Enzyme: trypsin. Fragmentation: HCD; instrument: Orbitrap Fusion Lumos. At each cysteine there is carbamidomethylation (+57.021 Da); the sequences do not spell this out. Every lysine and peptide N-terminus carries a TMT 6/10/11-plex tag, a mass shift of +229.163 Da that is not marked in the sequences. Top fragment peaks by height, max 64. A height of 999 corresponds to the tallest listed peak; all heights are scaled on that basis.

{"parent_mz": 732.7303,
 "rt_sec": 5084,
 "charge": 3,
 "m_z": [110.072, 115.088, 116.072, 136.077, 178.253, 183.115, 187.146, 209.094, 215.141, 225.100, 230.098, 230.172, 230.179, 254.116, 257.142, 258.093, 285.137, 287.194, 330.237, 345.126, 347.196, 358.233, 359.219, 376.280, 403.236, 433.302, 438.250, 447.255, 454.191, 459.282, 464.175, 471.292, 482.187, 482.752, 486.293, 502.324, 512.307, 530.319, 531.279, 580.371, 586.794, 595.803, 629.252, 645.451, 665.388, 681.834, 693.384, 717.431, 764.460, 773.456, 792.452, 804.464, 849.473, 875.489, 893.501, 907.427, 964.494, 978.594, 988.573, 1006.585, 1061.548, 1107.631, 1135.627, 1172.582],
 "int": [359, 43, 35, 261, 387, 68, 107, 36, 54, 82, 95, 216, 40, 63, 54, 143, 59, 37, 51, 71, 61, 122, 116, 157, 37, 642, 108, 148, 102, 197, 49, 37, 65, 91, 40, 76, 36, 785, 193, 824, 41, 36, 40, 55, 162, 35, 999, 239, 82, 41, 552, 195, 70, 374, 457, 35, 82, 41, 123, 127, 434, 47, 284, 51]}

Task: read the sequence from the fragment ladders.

The precursor ion (m/z 732.7303, charge 3+) has a neutral mass of 2195.169 Da.

y fragments, read from the C-terminus, starting with one water and one proton (19.018):
y1 376.280: +357.262 = K(+229.16)
y2 433.302: +57.022 = G
y3 580.371: +147.069 = F
y4 717.431: +137.060 = H
y5 804.464: +87.033 = S
y6 964.494: +160.030 = C(+57.02)
y7 1061.548: +97.054 = P
From: last y ion; to: whole peptide (MH+); difference: 1134.63 = a stretch of undetermined residues

b series | from N-terminus | start H+ (1.007):
b1 287.194: +286.187 = G with the terminal +229.16
b2 358.233: +71.039 = A
b3 459.282: +101.049 = T
b4 530.319: +71.037 = A
b5 693.384: +163.065 = Y
b6 792.452: +99.068 = V
b7 893.501: +101.049 = T
b8 1006.585: +113.084 = L/I
b9 1135.627: +129.042 = E

The matching sequence is GATAYVTLEPCSHFGK, which has a calculated mass of 2195.145 Da. These steps cannot tell L from I.

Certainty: 99%
Assignments: 110.07 is immonium H | 136.08 is immonium Y | 187.15 is TL-CO internal | 215.14 is TL internal | 225.10 is SH internal | 230.10 is PC-CO internal | 230.17 is intact tag | 257.14 is HF-CO internal | 258.09 is PC internal | 285.14 is HF internal | 287.19 is b1 | 330.24 is a2 | 345.13 is PCS internal | 358.23 is b2 | 359.22 is y4^2+ | 376.28 is y1 | 433.30 is y2 | 459.28 is b3 | 482.19 is PCSH internal | 482.75 is y6^2+ | 502.32 is a4 | 512.31 is b4-H2O | 530.32 is b4 | 531.28 is y7^2+ | 580.37 is y3 | 586.79 is y8-H2O^2+ | 595.80 is y8^2+ | 629.25 is PCSHF internal | 665.39 is a5 | 693.38 is b5 | 717.43 is y4 | 764.46 is a6 | 792.45 is b6 | 804.46 is y5 | 875.49 is b7-H2O | 893.50 is b7 | 964.49 is y6 | 978.59 is a8 | 988.57 is b8-H2O | 1006.59 is b8 | 1061.55 is y7 | 1107.63 is a9 | 1135.63 is b9 | 1172.58 is y8-H2O